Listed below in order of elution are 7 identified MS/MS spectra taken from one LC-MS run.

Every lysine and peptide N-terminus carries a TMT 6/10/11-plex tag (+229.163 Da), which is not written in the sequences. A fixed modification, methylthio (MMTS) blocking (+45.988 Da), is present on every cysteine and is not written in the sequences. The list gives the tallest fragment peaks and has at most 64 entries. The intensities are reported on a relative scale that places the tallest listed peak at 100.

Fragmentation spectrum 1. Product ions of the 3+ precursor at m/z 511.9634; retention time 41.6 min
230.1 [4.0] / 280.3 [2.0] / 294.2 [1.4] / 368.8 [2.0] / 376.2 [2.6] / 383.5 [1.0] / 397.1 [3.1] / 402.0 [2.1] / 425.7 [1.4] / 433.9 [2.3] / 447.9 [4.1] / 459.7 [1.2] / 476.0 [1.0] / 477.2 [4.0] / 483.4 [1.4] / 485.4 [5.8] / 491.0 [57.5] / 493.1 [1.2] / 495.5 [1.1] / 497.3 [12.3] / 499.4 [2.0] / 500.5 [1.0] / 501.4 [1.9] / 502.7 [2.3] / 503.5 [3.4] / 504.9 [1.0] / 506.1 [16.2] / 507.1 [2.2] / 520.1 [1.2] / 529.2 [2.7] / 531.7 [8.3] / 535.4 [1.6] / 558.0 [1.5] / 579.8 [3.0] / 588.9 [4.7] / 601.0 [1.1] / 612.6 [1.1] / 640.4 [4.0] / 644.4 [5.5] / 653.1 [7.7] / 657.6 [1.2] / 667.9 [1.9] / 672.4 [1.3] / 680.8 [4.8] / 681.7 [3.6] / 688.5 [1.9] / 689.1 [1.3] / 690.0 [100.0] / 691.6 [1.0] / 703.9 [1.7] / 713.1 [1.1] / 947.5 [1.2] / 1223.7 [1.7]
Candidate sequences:
* KCGTYTK 90%
Modified residues: only the fixed ones | Molecular formula: C59[13C]12H119N12[15N]3O17S2 | Calculated mass: 1532.8663 Da | Explained intensity: 14% | Bonds covered: 5 of 6 | Protein: Ectonucleotide pyrophosphatase/phosphodiesterase family member 1 (ENPP1, P22413)
Peak assignments:
ion	m/z
parent-H2O³⁺	506.1
b4²⁺	447.9
y2	477.2
y3	640.4
b3²⁺	397.1
b6²⁺	579.8
b5²⁺	529.2
y1	376.2
b2²⁺	368.8

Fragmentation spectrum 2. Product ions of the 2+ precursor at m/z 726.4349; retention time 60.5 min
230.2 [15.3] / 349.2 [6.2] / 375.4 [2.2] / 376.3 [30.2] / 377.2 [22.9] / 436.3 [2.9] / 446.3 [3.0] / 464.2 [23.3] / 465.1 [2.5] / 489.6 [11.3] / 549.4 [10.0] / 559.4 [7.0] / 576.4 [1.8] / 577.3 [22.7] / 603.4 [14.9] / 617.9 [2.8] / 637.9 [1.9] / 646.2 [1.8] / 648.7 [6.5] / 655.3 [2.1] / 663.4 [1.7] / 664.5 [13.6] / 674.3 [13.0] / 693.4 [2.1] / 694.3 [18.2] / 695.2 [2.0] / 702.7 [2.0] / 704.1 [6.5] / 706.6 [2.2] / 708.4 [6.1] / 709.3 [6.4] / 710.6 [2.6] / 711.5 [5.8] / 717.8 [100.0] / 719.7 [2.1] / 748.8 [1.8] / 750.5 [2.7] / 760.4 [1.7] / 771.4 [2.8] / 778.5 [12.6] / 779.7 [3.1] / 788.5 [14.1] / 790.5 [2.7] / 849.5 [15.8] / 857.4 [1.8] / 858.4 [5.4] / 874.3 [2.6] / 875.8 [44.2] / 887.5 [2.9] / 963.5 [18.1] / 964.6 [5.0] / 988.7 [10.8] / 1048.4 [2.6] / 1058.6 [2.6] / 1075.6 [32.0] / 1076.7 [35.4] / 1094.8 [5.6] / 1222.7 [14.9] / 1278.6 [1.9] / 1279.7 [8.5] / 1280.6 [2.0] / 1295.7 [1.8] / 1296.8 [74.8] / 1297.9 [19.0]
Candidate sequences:
* FSISNANIK 99%
Modified residues: only the fixed ones | Molecular formula: C60[13C]8H112N14[15N]2O18 | Calculated mass: 1450.8550 Da | Explained intensity: 64% | Bonds covered: 8 of 8 | Protein: Bactericidal permeability-increasing protein (BPI, P17213)
Peak assignments:
ion	m/z
parent-H2O²⁺	717.8
y6	875.8
b8	1076.7
y8	1075.6
y1	376.3
b2	464.2
b3	577.3
b7	963.5
b6	849.5
y3	603.4
y5	788.5
b4	664.5
y4	674.3
b5	778.5
y2	489.6
y7	988.7
a3	549.4
b3-H2O	559.4
a1	349.2
y6-NH3	858.4
b7 isotope	964.6
b5 isotope	779.7
b2-H2O	446.3
a2	436.3
y5-NH3	771.4
a5	750.5
b2 isotope	465.1

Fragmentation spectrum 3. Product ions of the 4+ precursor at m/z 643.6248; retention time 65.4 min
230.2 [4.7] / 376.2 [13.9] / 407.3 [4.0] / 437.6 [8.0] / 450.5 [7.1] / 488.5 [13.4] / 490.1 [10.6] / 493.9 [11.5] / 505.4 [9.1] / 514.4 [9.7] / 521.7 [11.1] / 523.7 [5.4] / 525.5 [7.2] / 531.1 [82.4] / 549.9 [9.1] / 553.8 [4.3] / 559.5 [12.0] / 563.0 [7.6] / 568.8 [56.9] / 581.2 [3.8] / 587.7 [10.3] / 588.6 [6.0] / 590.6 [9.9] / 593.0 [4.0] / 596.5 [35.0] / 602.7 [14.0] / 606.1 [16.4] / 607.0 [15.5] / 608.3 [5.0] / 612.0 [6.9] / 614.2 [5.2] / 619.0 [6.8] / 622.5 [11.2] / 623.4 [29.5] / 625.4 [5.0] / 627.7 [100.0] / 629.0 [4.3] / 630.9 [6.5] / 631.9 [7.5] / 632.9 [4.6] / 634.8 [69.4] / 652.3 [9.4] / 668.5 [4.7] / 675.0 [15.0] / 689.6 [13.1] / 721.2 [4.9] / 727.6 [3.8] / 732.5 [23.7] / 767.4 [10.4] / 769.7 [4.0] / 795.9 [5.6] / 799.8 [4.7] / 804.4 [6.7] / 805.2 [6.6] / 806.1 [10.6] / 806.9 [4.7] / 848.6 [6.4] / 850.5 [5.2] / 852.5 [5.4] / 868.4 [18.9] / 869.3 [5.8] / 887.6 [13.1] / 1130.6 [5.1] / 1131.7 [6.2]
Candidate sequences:
* KLLVDAIHNQLTDM[Oxidation]EK 99%
Modified residues: oxidation on M14 | Molecular formula: C105[13C]12H198N25[15N]3O33S | Calculated mass: 2570.4710 Da | Explained intensity: 35% | Bonds covered: 11 of 15 | Protein: Ufm1-specific protease 2 (UFSP2, Q9NUQ7)
Peak assignments:
ion	m/z
b10³⁺	531.1
b11³⁺	568.8
y5	868.4
b8²⁺	675.0
b12³⁺	602.7
y1	376.2
b9³⁺	488.5
a1	559.5
y4	767.4
b5²⁺	514.4
y3	652.3
b6²⁺	549.9
y2	505.4
y5 isotope	869.3
b10²⁺	795.9
b11²⁺	852.5
y5-H2O	850.5
b3²⁺	407.3

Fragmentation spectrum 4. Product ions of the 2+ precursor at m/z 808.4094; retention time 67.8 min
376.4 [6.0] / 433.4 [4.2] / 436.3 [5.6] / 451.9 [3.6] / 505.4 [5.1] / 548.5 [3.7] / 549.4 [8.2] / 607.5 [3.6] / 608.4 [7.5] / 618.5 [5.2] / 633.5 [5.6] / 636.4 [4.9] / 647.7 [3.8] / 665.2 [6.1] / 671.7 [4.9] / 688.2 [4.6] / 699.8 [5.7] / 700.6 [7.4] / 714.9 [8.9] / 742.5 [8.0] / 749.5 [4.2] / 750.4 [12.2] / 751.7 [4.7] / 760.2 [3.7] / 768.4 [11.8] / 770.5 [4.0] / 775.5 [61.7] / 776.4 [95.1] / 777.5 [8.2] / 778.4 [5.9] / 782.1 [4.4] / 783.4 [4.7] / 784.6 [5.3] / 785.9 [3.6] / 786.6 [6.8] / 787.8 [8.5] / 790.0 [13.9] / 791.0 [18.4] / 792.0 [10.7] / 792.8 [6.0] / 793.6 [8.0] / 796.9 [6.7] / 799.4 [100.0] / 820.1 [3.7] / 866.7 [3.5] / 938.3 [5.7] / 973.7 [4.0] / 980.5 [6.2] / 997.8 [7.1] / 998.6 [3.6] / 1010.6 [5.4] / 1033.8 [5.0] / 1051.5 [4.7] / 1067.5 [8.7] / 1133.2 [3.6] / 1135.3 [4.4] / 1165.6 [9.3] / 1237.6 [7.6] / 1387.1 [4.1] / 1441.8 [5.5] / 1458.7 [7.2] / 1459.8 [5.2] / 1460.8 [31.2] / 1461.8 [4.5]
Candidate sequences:
* CGLSNSTLNYLR 99%
Modified residues: only the fixed ones | Molecular formula: C65[13C]4H115N18[15N]O21S2 | Calculated mass: 1614.8061 Da | Explained intensity: 29% | Bonds covered: 9 of 11 | Protein: LIM domain-binding protein 1 (LDB1, Q86U70)
Peak assignments:
ion	m/z
parent-H2O²⁺	799.4
b5	750.4
b9	1165.6
y9	1067.5
b3	549.4
y11	1237.6
a4	608.4
y8	980.5
b7	938.3
b2	436.3
b11	1441.8
b4-H2O	618.5
b4	636.4
b8	1051.5

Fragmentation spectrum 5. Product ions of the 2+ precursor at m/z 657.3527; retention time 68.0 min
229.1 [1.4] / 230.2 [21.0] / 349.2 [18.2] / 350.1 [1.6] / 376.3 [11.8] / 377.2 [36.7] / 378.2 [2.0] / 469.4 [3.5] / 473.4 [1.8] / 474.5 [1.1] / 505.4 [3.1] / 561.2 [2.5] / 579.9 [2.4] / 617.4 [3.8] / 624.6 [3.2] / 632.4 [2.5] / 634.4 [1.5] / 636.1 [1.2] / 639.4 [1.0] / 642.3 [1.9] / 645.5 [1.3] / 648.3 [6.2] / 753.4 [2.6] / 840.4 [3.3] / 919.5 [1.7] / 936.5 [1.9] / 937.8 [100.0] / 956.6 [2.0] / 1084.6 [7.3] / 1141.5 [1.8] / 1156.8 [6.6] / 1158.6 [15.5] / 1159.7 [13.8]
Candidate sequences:
* FPSVCEK 95%
Modified residues: only the fixed ones | Molecular formula: C53[13C]8H98N10[15N]2O15S2 | Calculated mass: 1312.6925 Da | Explained intensity: 32% | Bonds covered: 5 of 6 | Protein: Myoferlin (MYOF, Q9NZM1)
Peak assignments:
ion	m/z
b1	377.2
a1	349.2
y1	376.3
parent-H2O²⁺	648.3
y6²⁺	469.4
y5	840.4
y2	505.4
y4	753.4
a4	632.4
b3	561.2
b1 isotope	378.2

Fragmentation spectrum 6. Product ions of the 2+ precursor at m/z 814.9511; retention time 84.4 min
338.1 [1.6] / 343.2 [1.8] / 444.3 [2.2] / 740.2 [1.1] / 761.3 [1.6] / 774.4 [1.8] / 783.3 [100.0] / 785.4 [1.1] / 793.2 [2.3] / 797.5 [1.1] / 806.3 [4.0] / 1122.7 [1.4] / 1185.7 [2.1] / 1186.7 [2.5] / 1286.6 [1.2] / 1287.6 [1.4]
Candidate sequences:
* LTPITIFM[Oxidation]EYR 90%
Modified residues: oxidation on M8 | Molecular formula: C73[13C]4H122N15[15N]O20S | Calculated mass: 1627.8847 Da | Explained intensity: 8% | Bonds covered: 4 of 10 | Protein: Integrin alpha-V (ITGAV, P06756)
Peak assignments:
ion	m/z
b2	444.3
y9	1185.7
b1	343.2
y2	338.1
y5	761.3
y10	1286.6

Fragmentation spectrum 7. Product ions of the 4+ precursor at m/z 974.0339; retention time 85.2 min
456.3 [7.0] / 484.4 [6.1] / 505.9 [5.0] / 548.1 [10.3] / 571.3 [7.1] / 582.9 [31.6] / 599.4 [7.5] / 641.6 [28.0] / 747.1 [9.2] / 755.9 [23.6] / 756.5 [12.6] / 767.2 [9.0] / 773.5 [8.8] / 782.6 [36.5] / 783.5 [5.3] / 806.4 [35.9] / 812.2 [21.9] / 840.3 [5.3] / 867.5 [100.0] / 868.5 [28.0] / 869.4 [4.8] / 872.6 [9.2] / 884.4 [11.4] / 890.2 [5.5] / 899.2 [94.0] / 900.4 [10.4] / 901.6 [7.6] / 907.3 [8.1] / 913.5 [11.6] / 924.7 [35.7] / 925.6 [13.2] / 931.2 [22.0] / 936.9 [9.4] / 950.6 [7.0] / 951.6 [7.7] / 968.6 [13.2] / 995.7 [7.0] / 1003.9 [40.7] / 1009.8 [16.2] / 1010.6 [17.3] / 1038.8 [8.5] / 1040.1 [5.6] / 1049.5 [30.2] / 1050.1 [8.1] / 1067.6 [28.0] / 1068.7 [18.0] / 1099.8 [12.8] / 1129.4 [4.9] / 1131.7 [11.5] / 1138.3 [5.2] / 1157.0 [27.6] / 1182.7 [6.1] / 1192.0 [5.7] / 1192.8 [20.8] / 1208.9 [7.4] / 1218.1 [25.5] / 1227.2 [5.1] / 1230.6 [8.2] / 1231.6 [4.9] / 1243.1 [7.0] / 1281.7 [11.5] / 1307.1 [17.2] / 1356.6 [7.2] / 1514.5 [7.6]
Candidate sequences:
* AQAVLQAVTAVQTANTPLSGTTVSESAVTPAQSPVLR 90%
Modified residues: only the fixed ones | Molecular formula: C165[13C]4H287N46[15N]O57 | Calculated mass: 3892.1108 Da | Explained intensity: 50% | Bonds covered: 14 of 36 | Protein: Polypyrimidine tract-binding protein 2 (PTBP2, Q9UKA9)
Peak assignments:
ion	m/z
y8	867.5
b16²⁺	899.2
b18²⁺	1003.9
y21²⁺	1049.5
b11²⁺	641.6
y10	1067.6
y8 isotope	868.5
y23²⁺	1157.0
y10 isotope	1068.7
b8	1010.6
y26²⁺	1307.1
y9	968.6
y22²⁺	1099.8
b11	1281.7
b19-H2O²⁺	1038.8
y9-NH3	951.6
b4	599.4
y5	571.3
y9-H2O	950.6
b10	1182.7
y4	484.4
b6	840.3

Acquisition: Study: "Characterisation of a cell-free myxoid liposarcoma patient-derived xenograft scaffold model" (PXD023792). The sample analysed here came from Homo sapiens. The study builds a cell-free 3D model of myxoid liposarcoma by decellularising patient-derived xenograft tumours grown in nude mice. Mass spectrometry characterised the protein composition of the scaffolds (four replicates), which were then repopulated with sarcoma cells with or without FUS::DDIT3 expression and studied by RNA sequencing. Conditions of this sample: material: decellularised tumour scaffold; clinical group: myxoid liposarcoma. The proteins underwent trypsin digestion. These are CID spectra acquired on Orbitrap Fusion. The fragment scans are low resolution (about ±0.5 m/z).